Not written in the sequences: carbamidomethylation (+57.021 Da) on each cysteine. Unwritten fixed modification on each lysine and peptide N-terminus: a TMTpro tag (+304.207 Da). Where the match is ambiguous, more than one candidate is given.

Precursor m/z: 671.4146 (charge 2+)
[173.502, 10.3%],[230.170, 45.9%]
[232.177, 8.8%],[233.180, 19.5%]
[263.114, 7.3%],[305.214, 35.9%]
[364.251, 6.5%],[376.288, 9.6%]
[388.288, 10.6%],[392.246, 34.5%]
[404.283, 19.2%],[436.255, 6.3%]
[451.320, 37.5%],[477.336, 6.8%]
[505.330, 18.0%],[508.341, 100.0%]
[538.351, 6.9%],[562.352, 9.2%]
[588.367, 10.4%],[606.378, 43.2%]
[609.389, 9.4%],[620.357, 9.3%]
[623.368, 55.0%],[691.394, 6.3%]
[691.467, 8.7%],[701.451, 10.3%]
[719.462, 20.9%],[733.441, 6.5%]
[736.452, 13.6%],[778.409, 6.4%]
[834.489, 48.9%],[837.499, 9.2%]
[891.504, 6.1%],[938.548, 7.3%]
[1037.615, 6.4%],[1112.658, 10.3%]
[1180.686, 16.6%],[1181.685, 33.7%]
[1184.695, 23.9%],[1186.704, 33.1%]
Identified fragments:
451.320 → y1+ +K
508.341 → y2+ +G
609.389 → y3+ +T
938.548 → y6+ +SEL
404.283 → b1+ +V
620.357 → b3+ +SE
733.441 → b4+ +L
834.489 → b5+ +T
891.504 → b6+ +G
376.288 → a1+
305.214 → cleaved tag
First choice: VSELTGK
Assignment confidence: fairly high
Chemical formula: C47[13C]14H106N10[15N]4O18 | Intensity explained: 37% | Bonds covered: 5 of 6 | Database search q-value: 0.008 | Neutral mass: 1340.815 Da | Residues the ladder does not order: S2-E3

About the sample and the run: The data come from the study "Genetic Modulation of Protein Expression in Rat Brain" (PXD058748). The sample was prepared from Rattus norvegicus. Recorded for this sample: material: whole brain. Protein cleavage by trypsin. The peptide ions were fragmented by HCD; the mass spectrometer was Orbitrap Fusion.